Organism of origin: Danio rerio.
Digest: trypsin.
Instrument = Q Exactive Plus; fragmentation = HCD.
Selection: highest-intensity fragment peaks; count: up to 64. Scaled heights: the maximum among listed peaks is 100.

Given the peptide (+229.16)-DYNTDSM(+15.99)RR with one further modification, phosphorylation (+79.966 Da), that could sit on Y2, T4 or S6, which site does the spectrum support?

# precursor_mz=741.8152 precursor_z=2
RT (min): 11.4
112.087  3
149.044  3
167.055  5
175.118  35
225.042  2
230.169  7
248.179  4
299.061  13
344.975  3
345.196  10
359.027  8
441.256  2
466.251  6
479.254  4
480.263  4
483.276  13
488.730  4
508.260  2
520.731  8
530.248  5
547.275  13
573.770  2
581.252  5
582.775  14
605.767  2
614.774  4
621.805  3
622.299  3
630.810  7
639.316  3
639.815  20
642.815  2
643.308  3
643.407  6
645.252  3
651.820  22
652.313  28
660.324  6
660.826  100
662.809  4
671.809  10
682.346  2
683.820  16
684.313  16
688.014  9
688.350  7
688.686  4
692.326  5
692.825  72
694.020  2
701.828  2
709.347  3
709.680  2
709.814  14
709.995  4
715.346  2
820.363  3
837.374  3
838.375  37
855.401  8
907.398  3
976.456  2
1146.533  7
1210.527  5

S6 is the site: (+229.16)-DYNTDS(+79.97)M(+15.99)RR. Supporting ion data: y4 at 645.252 and b5 at 838.375. Fit: S6, not T4. The site that agrees with b3 at 622.299, y4 at 645.252 and b5 at 838.375 is S6 and not Y2.

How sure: very strong
What each peak is: [(175.12, "y1"), (645.25, "y4"), (345.20, "b1"), (508.26, "b2"), (622.30, "b3"), (838.38, "b5"), (547.28, "y4-H3PO4"), (581.25, "y4-CH4SO"), (520.73, "y8-H3PO4++"), (820.36, "b5-H2O"), (907.40, "b6-H3PO4"), (1210.53, "b8-H3PO4"), (605.77, "b8-H3PO4++"), (480.26, "a2"), (692.83, "precursor-H3PO4++"), (709.81, "precursor-CH4SO++"), (112.09, "immonium R-NH3"), (230.17, "intact tag")]